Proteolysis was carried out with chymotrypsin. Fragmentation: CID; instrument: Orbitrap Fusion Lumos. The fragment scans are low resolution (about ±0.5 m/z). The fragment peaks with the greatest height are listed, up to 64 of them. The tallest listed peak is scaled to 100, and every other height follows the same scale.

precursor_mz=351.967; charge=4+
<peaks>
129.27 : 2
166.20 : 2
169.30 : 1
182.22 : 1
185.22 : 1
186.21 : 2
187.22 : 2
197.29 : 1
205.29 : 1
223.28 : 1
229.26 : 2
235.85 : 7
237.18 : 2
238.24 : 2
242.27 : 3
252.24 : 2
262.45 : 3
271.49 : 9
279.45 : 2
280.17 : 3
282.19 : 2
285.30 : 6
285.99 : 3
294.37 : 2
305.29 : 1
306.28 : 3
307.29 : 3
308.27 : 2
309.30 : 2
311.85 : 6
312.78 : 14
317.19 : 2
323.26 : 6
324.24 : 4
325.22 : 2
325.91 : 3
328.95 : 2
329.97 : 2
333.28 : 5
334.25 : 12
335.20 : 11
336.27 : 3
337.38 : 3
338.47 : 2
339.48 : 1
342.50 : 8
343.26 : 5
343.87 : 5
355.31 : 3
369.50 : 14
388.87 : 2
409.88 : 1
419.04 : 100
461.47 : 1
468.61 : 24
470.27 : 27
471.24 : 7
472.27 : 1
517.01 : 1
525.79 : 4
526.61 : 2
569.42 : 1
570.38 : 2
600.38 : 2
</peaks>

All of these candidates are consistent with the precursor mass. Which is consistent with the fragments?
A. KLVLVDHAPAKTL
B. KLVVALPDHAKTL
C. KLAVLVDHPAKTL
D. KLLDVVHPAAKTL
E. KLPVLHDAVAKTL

Option D.

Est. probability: 99%
Annotation:
600.38  y(6)+
369.50  y(7)++
419.04  y(8)++
468.61  y(9)++
312.78  y(9)+++
525.79  y(10)++
242.27  b(2)+
355.31  b(3)+
470.27  b(4)+
471.24  b(4)+ 13C